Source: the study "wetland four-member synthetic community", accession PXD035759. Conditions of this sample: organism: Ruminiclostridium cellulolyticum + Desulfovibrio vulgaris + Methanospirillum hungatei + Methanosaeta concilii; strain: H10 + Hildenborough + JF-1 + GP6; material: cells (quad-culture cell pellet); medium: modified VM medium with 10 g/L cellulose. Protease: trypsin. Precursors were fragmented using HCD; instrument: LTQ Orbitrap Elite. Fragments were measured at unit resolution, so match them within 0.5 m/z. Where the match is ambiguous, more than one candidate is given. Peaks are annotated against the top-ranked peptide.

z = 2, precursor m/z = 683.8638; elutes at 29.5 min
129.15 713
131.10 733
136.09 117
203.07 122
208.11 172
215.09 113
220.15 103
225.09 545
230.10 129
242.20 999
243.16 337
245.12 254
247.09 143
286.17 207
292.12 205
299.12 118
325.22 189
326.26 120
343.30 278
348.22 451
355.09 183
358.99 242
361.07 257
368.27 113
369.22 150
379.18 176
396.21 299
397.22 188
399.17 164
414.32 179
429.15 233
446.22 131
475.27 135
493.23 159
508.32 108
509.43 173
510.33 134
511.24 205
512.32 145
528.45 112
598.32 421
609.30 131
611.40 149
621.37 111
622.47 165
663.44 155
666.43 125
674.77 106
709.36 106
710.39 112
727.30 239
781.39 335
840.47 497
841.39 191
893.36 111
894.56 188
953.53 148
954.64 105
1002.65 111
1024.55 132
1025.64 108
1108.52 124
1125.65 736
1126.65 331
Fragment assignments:
ion	m/z
y2 +NS	220.15
y3 +K	348.22
y4 +Y	511.24
y5 +S	598.32
y6 +E	727.30
y7 +L	840.47
y8 +I	953.53
y9 +A	1024.55
y10 +T	1125.65
b2 +LQ	242.20
b3 +T	343.30
b4 +A	414.32
y2-17	203.07
y4-18	493.23
y6-18	709.36
b2-17	225.09
b3-18	325.22
b4-18	396.21
b5-18	509.43
b6-18	622.47
b9-17	1002.65
parent-18(2+)	674.77
imm Y	136.09
y7+i	841.39
y8+i	954.64
y9+i	1025.64
y10+i	1126.65
Candidate peptides:
1. LQTAILESYKNS [confident]
Calculated mass: 1365.7140 Da; Mass error: -0.7 ppm; Share of listed intensity explained: 50%; Backbone bonds with an ion: 9 of 11; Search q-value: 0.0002; From protein: Putative septation protein SpoVG (spoVG, B8I060); Residues: 72-83; Species: Ruminiclostridium cellulolyticum; Observed mass: 1365.713 Da